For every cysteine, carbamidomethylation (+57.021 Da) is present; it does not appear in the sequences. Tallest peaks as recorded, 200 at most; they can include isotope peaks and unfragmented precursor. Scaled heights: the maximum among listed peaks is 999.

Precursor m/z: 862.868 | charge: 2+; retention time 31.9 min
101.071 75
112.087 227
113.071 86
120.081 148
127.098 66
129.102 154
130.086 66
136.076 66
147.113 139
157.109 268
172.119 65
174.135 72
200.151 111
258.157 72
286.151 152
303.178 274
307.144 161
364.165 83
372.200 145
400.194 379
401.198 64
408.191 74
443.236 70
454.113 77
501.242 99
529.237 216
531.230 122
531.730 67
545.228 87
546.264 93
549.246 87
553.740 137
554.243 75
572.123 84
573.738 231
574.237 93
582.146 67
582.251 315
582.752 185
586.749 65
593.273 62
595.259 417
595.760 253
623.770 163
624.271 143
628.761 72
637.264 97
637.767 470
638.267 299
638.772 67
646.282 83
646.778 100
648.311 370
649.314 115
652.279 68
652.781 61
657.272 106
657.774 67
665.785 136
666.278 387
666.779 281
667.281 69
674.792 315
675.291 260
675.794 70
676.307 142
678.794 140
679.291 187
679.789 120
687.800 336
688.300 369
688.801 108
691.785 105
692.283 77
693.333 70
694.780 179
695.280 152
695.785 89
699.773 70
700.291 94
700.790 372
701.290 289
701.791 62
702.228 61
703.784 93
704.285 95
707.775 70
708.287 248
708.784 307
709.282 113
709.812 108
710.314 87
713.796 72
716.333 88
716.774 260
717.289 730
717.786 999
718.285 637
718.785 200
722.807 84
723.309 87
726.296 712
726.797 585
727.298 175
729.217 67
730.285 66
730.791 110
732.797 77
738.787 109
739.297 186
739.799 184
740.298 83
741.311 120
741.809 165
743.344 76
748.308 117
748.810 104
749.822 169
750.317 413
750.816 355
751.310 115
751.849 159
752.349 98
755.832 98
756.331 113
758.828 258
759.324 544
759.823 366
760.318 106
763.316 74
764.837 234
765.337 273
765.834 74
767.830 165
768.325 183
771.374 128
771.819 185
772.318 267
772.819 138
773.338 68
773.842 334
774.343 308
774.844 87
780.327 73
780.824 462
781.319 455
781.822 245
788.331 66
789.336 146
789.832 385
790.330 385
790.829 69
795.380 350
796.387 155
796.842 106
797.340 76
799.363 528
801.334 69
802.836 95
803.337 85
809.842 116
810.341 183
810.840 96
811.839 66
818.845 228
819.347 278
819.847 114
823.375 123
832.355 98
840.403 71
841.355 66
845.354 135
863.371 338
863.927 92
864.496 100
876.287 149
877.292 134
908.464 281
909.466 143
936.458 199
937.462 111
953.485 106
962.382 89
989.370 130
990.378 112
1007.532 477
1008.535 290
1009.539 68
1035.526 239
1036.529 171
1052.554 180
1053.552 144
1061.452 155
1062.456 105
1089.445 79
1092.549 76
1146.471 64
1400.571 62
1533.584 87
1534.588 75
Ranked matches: no peptide assigned

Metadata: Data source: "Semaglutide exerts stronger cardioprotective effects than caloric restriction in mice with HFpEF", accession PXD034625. Sample organism: Mus musculus. Experimental condition: material: blood plasma. The peptides result from digestion with trypsin. Fragmentation | HCD.